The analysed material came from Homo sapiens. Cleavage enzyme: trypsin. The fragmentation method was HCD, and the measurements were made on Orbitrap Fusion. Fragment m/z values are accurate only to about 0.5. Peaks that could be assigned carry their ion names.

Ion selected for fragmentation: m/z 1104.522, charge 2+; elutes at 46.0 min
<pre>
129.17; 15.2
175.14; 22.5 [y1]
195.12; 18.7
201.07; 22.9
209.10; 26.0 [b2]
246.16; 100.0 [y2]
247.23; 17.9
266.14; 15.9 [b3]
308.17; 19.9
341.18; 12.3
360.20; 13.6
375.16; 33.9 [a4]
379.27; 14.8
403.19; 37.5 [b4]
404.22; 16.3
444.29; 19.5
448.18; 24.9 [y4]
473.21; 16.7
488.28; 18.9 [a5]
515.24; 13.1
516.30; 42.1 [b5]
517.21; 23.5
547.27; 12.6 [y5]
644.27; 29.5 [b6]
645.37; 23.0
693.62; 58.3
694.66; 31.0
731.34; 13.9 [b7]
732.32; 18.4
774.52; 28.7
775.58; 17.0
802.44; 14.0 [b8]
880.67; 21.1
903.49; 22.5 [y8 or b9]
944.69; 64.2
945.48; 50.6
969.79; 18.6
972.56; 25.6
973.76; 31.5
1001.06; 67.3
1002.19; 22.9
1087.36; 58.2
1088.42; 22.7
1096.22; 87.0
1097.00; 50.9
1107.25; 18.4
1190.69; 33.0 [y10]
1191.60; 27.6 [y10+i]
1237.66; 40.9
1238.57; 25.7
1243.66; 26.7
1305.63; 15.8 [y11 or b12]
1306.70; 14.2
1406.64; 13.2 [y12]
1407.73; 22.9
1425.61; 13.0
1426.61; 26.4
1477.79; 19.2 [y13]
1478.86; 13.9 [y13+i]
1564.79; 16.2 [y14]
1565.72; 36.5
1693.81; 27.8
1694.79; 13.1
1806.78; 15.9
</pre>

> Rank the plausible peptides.
AHGHLQSATDTWENLVSDAR [secure]

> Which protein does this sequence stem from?
tRNA (32-2'-O)-methyltransferase regulator THADA (THADA, Q6YHU6), residues 606 to 625.

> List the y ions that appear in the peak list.
y1, y2, y4, y5, y10, y12, y13 and y14.

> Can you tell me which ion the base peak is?
It is y2 at m/z 246.16: the last 2 residues (AR), charge 1+.